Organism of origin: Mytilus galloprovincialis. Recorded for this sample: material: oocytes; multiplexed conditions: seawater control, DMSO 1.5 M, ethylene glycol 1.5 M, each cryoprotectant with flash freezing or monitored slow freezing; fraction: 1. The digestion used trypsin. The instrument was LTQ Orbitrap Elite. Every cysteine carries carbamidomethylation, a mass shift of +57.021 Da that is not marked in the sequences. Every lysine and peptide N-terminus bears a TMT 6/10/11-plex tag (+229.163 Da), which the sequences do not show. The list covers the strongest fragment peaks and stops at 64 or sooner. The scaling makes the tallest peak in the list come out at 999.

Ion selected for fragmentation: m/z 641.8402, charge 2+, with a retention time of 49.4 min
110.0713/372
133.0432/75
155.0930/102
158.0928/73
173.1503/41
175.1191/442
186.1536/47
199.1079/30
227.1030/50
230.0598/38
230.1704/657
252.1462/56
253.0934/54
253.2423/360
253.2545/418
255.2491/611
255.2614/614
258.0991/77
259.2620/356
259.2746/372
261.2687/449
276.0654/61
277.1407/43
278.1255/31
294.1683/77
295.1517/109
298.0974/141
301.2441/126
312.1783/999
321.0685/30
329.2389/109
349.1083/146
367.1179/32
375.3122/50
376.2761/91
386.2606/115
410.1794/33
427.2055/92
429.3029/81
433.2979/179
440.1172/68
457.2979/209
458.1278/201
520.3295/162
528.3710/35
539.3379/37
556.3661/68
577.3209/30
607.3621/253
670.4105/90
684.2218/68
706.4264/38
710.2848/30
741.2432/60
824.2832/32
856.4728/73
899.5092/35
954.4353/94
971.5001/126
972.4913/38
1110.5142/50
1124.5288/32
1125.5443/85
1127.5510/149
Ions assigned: 175.12: y1 +R, 312.18: y2 +H, 427.21: y3 +D, 954.44: y9, 329.24: b1 +V, 386.26: b2 +G, 457.30: b3 +A, 556.37: b4 +V, 670.41: b5 +N, 856.47: b7 +AD, 971.50: b8 +D, 158.09: y1-NH3, 294.17: y2-H2O, 295.15: y2-NH3, 410.18: y3-NH3, 710.28: y6-NH3, 301.24: a1, 429.30: a3, 528.37: a4, 110.07: imm. H, 230.17: whole tag
Suggested sequence: VGAVNADDHR [secure, 99%]
PTMs: only the fixed ones
Error: +2.3 ppm
Intensity explained: 41%
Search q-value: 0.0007
Organism: Mytilus galloprovincialis
Measured neutral mass: 1281.666 Da
Residues whose order the peaks leave open: A6-D7